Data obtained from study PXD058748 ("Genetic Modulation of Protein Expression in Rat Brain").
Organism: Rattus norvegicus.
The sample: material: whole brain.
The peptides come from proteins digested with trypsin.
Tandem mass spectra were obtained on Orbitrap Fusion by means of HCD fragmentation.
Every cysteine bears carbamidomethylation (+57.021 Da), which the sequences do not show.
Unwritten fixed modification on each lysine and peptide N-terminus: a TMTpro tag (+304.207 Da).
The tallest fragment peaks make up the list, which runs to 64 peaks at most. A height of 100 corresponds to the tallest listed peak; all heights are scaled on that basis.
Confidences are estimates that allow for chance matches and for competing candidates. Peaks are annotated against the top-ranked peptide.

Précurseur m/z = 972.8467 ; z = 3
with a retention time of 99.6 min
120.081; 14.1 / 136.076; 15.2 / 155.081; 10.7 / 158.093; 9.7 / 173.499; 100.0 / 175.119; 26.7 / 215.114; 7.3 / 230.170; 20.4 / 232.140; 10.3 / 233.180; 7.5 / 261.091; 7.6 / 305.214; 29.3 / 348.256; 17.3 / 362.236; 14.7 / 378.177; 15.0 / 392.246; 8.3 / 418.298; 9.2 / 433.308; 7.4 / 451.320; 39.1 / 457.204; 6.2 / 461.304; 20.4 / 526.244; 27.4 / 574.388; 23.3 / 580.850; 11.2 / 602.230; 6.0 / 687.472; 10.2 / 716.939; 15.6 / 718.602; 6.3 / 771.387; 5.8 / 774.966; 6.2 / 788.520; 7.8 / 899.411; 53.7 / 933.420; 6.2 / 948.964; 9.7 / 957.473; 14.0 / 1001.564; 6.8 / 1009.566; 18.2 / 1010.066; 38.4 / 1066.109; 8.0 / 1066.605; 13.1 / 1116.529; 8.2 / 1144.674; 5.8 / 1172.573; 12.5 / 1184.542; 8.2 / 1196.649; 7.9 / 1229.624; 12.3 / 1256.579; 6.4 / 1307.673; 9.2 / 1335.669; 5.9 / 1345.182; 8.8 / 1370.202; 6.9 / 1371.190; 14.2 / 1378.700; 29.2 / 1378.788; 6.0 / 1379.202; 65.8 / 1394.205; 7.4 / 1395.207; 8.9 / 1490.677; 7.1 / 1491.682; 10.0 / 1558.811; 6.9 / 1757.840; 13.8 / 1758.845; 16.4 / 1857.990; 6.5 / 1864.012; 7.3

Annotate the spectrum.
175.119: y1 +R
232.140: y2 +G
526.244: y4 +MY
899.411: y7 +LME
1184.542: y10 +GLD
362.236: b1 +G
461.304: b2 +V
574.388: b3 +I
687.472: b4 +L
788.520: b5 +T
580.850: b8 2+ +SER
1009.566: b17 2+
1066.109: b18 2+ +L
158.093: y1-NH3
215.114: y2-NH3
378.177: y3-NH3
433.308: a2
120.081: imm F
136.076: imm Y
305.214: cleaved tag
1010.066: b17 2+ iso1
1066.605: b18 2+ iso1

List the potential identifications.
GVILTSERPGIFSAGLDLMEMYGR (prob. 0.99)

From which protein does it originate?
Enoyl-CoA delta isomerase 1, mitochondrial (Eci1, P23965), residues 80 to 103.